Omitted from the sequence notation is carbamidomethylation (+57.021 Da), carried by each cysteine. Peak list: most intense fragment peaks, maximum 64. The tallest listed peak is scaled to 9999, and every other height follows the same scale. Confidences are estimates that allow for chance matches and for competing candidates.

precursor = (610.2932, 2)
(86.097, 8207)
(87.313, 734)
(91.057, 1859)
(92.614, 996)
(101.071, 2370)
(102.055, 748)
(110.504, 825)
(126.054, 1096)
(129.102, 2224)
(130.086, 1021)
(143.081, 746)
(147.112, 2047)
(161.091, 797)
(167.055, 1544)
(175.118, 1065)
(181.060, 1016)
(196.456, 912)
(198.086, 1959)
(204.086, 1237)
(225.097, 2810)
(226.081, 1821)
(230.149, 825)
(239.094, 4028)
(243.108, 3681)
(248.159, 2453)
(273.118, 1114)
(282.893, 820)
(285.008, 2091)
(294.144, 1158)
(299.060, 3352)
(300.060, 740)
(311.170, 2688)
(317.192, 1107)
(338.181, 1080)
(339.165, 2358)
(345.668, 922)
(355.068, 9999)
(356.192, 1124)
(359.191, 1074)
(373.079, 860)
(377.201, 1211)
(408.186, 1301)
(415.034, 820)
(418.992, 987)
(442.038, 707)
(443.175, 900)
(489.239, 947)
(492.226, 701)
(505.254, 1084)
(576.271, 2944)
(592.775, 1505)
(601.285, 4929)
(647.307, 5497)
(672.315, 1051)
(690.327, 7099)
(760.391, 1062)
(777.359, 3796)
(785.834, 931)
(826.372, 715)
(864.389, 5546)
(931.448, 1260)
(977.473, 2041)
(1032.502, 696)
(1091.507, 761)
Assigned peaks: imm. L/I 86.097, a1 101.071, imm. E 102.055, y1-18 129.102, y1-17 130.086, y1 147.112, b2-18 225.097, b2-17 226.081, y2-18 230.149, b2 243.108, y2 248.159, b3-18 338.181, b3-17 339.165, y6^2 345.668, b3 356.192, y3-18 359.191, y3 377.201, int. PTDE 443.175, y9^2 489.239, y4 492.226, precursor-18^2 601.285, y6-18 672.315, y6 690.327, y7 777.359, y8 864.389, y9 977.473, y10 1091.507
Possible sequences:
  QNLSSPTDETK (0.99)
Modifications: none; From protein: Plectin b (LOC115567390, A0A671WSJ2); Position in protein: 3213-3223; Protein's organism: Sparus aurata

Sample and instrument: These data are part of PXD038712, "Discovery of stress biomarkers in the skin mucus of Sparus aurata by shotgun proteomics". The sample was sourced from Sparus aurata. Experimental condition: material: skin mucus; treatment: hypoxia. The proteins underwent trypsin digestion. Note that the instrument was Q Exactive.